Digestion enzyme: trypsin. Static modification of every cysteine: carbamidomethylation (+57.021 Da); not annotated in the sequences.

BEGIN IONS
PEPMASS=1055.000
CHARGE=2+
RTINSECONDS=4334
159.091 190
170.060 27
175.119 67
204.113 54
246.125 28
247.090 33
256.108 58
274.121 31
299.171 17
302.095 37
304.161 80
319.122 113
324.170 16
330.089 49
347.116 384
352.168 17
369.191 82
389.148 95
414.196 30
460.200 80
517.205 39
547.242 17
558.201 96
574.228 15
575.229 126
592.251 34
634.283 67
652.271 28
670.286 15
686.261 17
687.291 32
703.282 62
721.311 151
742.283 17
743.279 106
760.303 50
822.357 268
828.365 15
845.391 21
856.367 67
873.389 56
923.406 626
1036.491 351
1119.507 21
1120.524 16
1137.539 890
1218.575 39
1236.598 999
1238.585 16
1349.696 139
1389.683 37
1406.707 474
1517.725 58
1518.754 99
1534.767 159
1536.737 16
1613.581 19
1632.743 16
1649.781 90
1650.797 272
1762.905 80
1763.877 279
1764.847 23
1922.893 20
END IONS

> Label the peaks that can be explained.
imm. W at 159.09 | y1 at 175.12 | internal CL-CO at 246.13 | internal CL at 274.12 | internal QGI at 299.17 | y2 at 304.16 | a2 at 319.12 | b2 at 347.12 | internal CLD at 389.15 | internal LDQG at 414.20 | b3 at 460.20 | internal CLDQ at 517.21 | y4 at 547.24 | b4 at 575.23 | y5 at 634.28 | b5-NH3 at 686.26 | b5 at 703.28 | y6 at 721.31 | b6-NH3 at 743.28 | b6 at 760.30 | y7 at 822.36 | a7 at 845.39 | b7-NH3 at 856.37 | b7 at 873.39 | y8 at 923.41 | y9 at 1036.49 | y10-H2O at 1119.51 | y10-NH3 at 1120.52 | y10 at 1137.54 | y11-H2O at 1218.58 | y11 at 1236.60 | y12 at 1349.70 | y13-NH3 at 1389.68 | y13 at 1406.71 | y14-NH3 at 1517.73 | y14 at 1534.77 | y15-NH3 at 1632.74 | y15 at 1649.78 | y16 at 1762.91 | y17 at 1922.89

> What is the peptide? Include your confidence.
WCLDQGIVTLTTSSNEER
Assignment confidence: 0.99

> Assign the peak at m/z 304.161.
At m/z 304.161: y2, corresponding to the last 2 residues (ER), charge 1+.